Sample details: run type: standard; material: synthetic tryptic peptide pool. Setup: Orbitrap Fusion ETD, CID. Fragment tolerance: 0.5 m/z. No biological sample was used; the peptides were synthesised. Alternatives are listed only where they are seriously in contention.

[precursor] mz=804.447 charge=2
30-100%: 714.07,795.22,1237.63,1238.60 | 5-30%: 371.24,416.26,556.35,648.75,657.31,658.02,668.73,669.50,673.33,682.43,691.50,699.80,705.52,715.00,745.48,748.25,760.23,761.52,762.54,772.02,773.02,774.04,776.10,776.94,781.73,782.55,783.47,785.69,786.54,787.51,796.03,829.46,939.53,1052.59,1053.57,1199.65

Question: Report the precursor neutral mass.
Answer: Applying (m/z − 1.00728) × 2 yields 1606.879 Da.

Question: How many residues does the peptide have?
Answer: Residue count: 13.

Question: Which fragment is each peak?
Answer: 371.24: b3; 556.35: y4; 657.31: b11++; 669.50: y5; 714.07: b12++; 782.55: y6; 783.47: y6 isotope; 795.22: precursor-H2O++; 939.53: b8; 1052.59: b9; 1053.57: b9 isotope; 1199.65: b10; 1237.63: y10; 1238.60: y10 isotope

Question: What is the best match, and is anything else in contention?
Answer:
  KEIPPNFLLFNLY, 99%

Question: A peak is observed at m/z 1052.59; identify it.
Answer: The peak at m/z 1052.59 is assigned to b9, which represents the first 9 residues (KEIPPNFLL), charge 1+.